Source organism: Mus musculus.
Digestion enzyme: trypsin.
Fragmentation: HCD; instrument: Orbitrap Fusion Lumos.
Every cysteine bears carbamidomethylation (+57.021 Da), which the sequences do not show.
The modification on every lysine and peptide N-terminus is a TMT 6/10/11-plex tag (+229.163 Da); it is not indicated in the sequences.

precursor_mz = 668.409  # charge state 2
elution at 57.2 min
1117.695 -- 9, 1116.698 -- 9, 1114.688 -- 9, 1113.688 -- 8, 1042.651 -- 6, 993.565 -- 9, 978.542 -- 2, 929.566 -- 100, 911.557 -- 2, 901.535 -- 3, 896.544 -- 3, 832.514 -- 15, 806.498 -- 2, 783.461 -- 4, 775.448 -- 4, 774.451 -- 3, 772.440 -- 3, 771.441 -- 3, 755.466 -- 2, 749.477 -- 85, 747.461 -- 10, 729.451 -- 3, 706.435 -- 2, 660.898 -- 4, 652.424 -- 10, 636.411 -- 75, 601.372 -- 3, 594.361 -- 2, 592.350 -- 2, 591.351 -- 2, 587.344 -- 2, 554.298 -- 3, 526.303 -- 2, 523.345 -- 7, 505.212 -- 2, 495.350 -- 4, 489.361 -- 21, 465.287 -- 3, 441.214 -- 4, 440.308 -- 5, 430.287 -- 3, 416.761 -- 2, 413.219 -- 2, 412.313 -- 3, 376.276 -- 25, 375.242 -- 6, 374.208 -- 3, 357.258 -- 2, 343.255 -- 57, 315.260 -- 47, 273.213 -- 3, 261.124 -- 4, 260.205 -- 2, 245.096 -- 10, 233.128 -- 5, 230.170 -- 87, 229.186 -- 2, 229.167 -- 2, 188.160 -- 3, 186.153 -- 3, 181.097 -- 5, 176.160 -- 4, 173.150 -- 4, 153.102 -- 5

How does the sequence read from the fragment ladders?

For precursor m/z 668.409 and charge 2+: neutral mass 1334.803 Da.

y-ion series, C-terminus onward, starting at 19.018 (water plus a proton):
y1 376.276: +357.258 = K(+229.16)
y2 489.361: +113.085 = L/I
y3 652.424: +163.063 = Y
y4 749.477: +97.053 = P
y6 993.565: +244.088 = maybe D + E, or M(+15.99) + P; order not shown
From the last y ion up to MH+: 342.25 = L/I with the terminal +229.16

b ladder, read from the N-terminal end, beginning with a proton (1.007):
b1 343.255: +342.248 = L/I with the terminal +229.16
b2 440.308: +97.053 = P
b3 587.344: +147.036 = M(+15.99)

The matching sequence is LPM(ox)PYLK, which has a calculated mass of 1334.804 Da. Caveat: nothing in these steps tells L from I.

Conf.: 0.99
Fragment annotation:
230.170,intact tag
315.260,a1
343.255,b1
374.208,int PYL
375.242,y4^2+
376.276,y1
412.313,a2
440.308,b2
489.361,y2
505.212,int PM(ox)PY
523.345,b3-CH4SO
587.344,b3
636.411,precursor-CH4SO^2+
652.424,y3
749.477,y4
783.461,b5-CH4SO
832.514,y5-CH4SO
896.544,b6-CH4SO
929.566,y6-CH4SO
993.565,y6